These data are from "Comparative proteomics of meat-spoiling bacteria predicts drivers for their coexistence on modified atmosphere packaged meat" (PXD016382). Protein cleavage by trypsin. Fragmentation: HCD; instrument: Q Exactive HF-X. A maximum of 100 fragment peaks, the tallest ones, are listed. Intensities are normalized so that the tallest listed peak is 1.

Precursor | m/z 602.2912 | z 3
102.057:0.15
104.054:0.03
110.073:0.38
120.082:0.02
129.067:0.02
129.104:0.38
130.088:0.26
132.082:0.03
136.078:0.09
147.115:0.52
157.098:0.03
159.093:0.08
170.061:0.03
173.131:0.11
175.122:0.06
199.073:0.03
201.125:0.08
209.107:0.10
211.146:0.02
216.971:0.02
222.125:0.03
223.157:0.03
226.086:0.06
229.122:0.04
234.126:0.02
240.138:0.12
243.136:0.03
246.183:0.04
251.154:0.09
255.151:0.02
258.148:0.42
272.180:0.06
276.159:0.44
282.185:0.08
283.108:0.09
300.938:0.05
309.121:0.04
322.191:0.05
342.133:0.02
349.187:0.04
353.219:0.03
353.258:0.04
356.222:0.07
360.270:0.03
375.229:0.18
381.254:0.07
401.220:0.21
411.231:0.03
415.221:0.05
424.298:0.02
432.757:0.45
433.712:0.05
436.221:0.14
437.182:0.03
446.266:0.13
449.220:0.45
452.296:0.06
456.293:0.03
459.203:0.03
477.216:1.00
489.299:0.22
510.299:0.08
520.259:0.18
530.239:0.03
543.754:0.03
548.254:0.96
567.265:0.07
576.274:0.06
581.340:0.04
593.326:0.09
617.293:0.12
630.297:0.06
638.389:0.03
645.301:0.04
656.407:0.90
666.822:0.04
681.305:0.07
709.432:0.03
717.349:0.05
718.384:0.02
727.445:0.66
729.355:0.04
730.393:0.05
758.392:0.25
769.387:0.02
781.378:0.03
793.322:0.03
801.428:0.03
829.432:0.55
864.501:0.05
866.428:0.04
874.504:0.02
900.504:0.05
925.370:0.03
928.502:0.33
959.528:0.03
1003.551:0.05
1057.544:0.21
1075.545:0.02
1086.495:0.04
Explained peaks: 110.073 (imm H), 401.220 (y3), 102.057 (a1), 617.293 (y10^2), 136.078 (imm Y), 283.108 (b3-H2O), 226.086 (b2-H2O), 175.122 (y1), 630.297 (y5), 717.349 (y12^2), 433.712 (y7^2), 866.428 (y7), 729.355 (y6), 645.301 (b12^2), 1086.495 (y9), 666.822 (y11^2), 543.754 (y9^2), 781.378 (y14^2), 530.239 (b10-NH3^2), 120.082 (imm F)
Ranked matches:
- ENGATVFGYHVNDPER - 90%
PTMs: none
Chemical formula: C78H113N23O27
Theoretical neutral mass: 1803.8176 Da
Precursor mass error: +18.9 ppm
Share of listed intensity explained: 13%
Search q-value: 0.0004
Protein: Glucose-1-phosphate thymidylyltransferase (rfbA, A0A2R7ZXY9)
Position in protein: 127-142
Taxon: Carnobacterium divergens
Order not fixed by the main ion series: E1-N2, G3-A4, G8-Y9, P14-E15